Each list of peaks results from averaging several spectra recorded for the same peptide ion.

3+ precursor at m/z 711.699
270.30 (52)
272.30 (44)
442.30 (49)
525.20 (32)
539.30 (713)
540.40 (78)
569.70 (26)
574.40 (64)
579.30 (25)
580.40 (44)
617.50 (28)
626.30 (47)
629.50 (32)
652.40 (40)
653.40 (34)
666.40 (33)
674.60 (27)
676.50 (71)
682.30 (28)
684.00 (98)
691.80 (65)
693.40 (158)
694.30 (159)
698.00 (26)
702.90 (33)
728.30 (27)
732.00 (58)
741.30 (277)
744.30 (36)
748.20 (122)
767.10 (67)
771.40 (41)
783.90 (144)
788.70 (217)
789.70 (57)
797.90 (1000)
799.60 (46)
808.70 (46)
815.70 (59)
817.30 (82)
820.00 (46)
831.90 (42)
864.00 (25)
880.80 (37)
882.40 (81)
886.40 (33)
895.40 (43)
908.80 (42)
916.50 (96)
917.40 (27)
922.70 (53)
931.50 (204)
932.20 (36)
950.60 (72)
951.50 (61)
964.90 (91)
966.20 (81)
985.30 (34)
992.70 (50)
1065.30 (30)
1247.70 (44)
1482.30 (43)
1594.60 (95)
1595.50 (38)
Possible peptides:
  VDTLASLAHDDLDDLPAVPR: almost certain
Modifications: none | Molecular formula: C92H149N25O33 | Calculated monoisotopic mass: 2132.0750 Da | Matched intensity: 55% | Cleavages seen: 9 of 19 | From protein: SH3 domain-containing protein C23A1.17 (SPAC23A1.17, O42854) | Organism: Schizosaccharomyces pombe | Order taken from the database: V1-A5, S6-A8, H9-D11, A17-V18, P19-R20
Peak identities:
- 270.30: y5++
- 442.30: y4+
- 539.30: y5+
- 540.40: y5+ 13C
- 569.70: b11++
- 626.30: b12++
- 652.40: y6+
- 684.00: b13++
- 741.30: b14++
- 771.40: b8+
- 788.70: b15-H2O++
- 797.90: b15++
- 817.30: y15++
- 882.40: y8+
- 931.50: b18++
- 1594.60: b15+
- 1595.50: b15+ 13C

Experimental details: The sample is from Schizosaccharomyces pombe. MS2 fragmentation method: CID. Fragment tolerance: 0.5 m/z.